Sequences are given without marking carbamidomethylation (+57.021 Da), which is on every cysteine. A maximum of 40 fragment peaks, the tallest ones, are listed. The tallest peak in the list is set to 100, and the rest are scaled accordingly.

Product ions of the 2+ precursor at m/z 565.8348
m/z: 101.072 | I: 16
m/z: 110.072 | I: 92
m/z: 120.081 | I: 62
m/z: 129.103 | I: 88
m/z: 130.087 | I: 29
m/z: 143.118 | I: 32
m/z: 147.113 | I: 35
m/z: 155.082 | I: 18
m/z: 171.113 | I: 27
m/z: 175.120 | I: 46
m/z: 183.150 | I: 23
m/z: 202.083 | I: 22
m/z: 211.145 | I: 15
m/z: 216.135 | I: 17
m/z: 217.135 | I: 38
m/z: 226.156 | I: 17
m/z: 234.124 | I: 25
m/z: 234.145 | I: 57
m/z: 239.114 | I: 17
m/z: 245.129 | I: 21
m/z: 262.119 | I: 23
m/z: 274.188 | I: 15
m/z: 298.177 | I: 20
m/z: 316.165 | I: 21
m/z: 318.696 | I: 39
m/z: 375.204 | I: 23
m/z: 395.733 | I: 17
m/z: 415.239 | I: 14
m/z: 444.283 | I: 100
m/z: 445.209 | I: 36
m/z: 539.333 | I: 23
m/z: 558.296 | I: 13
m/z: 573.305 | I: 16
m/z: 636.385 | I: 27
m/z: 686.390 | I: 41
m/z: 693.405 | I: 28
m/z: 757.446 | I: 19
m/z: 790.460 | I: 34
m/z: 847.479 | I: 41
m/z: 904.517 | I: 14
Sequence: AVIGPGPPPGLR
Assignment confidence: 98%
Modifications: none
Molecular formula: C52H87N15O13
Theoretical neutral mass: 1129.6608 Da
Intensity explained: 25%
Cleavages seen: 7 of 11
Protein: Alpha-1,3-glucanase (NCU08473, Q7RV24)
Position in protein: 885-896
Species: Neurospora crassa
Neutral mass: 1129.655 Da
Marked peaks: 175.120 y(1); 539.333 y(5); 636.385 y(6); 318.696 y(6) 2+; 693.405 y(7); 790.460 y(8); 395.733 y(8) 2+; 847.479 y(9); 171.113 b(2); 143.118 a(2)
Likely interfering peptide: KPFAEIPLSK (2+, m/z 565.33): 147.113 y(1); 226.156 b(2); 234.145 y(2); 444.283 y(4); 573.305 b(5); 686.390 b(6); 757.446 y(7); 904.517 y(8)

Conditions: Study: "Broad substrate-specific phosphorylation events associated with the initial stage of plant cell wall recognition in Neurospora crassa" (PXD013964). The sample is from Neurospora crassa. Sample details: strain: FGSC 2489; genotype: wild type; medium: Vogel's salts, pre-grown on 2% sucrose; treatment: cellobiose; dose: 0.5%; time: 2 minute. The protein sample was treated with trypsin for digestion. What were the spectra measured on? Q Exactive.